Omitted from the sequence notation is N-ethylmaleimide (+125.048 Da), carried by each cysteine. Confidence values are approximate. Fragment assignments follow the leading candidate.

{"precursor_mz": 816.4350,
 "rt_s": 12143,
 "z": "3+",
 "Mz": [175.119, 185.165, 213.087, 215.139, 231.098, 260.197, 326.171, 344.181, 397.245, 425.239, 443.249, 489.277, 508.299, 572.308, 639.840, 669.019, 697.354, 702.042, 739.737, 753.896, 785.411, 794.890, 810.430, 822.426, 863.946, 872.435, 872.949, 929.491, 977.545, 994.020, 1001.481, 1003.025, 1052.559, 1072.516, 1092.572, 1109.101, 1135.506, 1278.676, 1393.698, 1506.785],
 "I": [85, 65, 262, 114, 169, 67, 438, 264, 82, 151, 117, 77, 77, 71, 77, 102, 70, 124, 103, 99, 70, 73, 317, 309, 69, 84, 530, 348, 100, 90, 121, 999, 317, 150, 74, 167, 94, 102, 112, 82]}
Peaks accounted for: 260.20 [y2], 977.55 [y8], 489.28 [y8²⁺], 1092.57 [y9], 1278.68 [y11], 639.84 [y11²⁺], 1393.70 [y12], 697.35 [y12²⁺], 1506.79 [y13], 753.90 [y13²⁺], 822.43 [y14²⁺], 872.95 [y15²⁺], 929.49 [y16²⁺], 1003.03 [y17²⁺], 1052.56 [y18²⁺], 702.04 [y18³⁺], 1109.10 [y19²⁺], 739.74 [y19³⁺], 231.10 [b2], 344.18 [b3], 443.25 [b4], 863.95 [y15-H2O²⁺], 994.02 [y17-H2O²⁺], 213.09 [b2-H2O], 326.17 [b3-H2O], 425.24 [b4-H2O], 572.31 [b5-H2O], 810.43 [prec-H2O³⁺], 215.14 [internal TL]
ID: ETLVFLTHLDSVDTDRIMTLK (0.99)
Modifications: none
Elemental formula: C108H179N27O35S
Calculated mass: 2446.2778 Da
Error: +2.2 ppm
Bond coverage: 12 of 20
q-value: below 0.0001
Protein's organism: Drosophila melanogaster

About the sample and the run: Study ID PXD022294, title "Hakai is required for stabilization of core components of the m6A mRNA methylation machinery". Origin (species): Drosophila melanogaster. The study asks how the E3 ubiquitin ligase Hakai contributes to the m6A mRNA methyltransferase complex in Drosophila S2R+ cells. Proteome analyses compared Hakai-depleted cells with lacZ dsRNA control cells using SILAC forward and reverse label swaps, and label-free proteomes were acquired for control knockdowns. Conditions of this sample: strain: S2R+; material: cells; genotype: control knockdown (lacZ dsRNA). For digestion, trypsin was used. Peptides were fragmented with HCD and the spectra were recorded on Q Exactive Plus.